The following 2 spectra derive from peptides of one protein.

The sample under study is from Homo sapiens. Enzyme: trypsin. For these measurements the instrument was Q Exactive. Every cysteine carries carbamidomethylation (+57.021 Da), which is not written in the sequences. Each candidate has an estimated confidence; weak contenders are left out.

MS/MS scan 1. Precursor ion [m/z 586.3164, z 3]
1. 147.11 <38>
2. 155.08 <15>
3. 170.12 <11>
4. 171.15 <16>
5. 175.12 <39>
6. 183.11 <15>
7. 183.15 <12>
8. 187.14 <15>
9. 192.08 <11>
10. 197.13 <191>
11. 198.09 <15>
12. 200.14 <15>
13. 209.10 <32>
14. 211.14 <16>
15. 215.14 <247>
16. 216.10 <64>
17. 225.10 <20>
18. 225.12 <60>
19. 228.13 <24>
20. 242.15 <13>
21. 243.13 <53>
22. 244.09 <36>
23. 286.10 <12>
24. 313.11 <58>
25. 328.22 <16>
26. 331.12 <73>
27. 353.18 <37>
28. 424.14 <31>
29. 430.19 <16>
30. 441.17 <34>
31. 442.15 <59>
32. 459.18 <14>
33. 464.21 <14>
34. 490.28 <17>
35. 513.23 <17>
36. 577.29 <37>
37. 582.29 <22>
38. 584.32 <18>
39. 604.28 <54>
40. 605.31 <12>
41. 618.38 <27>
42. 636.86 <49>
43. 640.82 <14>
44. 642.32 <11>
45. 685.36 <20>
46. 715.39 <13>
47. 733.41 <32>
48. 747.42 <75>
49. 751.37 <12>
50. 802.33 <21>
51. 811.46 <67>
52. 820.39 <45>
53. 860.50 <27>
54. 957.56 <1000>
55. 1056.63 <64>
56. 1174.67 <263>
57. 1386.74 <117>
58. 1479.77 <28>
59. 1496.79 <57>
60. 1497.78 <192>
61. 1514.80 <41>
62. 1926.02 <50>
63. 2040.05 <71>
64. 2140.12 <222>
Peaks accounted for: y(1) +K 147.11 | y(4) +ETL 490.28 | y(5) +K 618.38 | y(6) +E 747.42 | y(7) +L 860.50 | y(8) +P 957.56 | y(9) +V 1056.63 | y(12) +DSQ 1386.74 | y(13) +Q 1514.80 | b(2) +EI 243.13 | y(10)-NH3(2+) 584.32 | y(12)-NH3(2+) 685.36 | y(13)-H2O 1496.79 | y(13)-NH3 1497.78 | b(2)-H2O 225.12 | b(3)-H2O 353.18 | a(2) 215.14 | PL-CO internal 183.15 | VP internal 197.13 | SQ-H2O internal 198.09 | QV-CO internal 200.14 | PL internal 211.14 | SQ internal 216.10 | QV internal 228.13 | IQ internal 242.15 | QD internal 244.09 | QDS-H2O internal 313.11 | QDS internal 331.12 | DSQV internal 430.19 | QDSQ internal 459.18
Suggested sequence: EIQDSQVPLEKETLK, 99%

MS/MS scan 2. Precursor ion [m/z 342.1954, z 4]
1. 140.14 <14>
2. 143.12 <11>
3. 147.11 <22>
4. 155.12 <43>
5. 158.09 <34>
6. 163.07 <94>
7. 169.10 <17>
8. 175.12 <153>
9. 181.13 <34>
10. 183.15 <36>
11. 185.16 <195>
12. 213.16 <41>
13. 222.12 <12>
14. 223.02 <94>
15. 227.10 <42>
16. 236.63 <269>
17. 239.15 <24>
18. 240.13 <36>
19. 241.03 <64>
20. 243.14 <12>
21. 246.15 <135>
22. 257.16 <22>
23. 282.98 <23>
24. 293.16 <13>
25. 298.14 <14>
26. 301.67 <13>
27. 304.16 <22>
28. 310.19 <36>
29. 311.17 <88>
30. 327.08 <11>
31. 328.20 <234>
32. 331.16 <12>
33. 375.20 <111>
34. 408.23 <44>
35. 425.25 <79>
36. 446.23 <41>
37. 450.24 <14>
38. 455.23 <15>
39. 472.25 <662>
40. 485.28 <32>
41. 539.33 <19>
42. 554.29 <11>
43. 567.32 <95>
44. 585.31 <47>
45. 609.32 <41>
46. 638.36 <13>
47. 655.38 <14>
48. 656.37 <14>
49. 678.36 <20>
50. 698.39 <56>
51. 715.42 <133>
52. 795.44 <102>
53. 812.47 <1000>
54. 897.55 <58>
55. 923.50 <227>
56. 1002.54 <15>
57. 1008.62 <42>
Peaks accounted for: y(1) +R 175.12 | y(2) +A 246.15 | y(3) +E 375.20 | y(4) +A 446.23 | y(5)(2+) +R 301.67 | y(6) +L 715.42 | y(7) +P 812.47 | b(2) +KQ 257.16 | b(3) +A 328.20 | b(4) +P 425.25 | b(5) +E 554.29 | y(1)-NH3 158.09 | y(5)-NH3 585.31 | y(5)-NH3(2+) 293.16 | y(6)-NH3 698.39 | y(7)-NH3 795.44 | y(8)-H2O 923.50 | b(2)-NH3 240.13 | b(3)-H2O 310.19 | b(3)-NH3 311.17 | AP internal 169.10 | PE internal 227.10 | PLRAE internal 567.32 | PLRAEA internal 638.36
Suggested sequence: KQAPEPLRAEAR, 99%

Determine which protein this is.
Nestin (NES, P48681).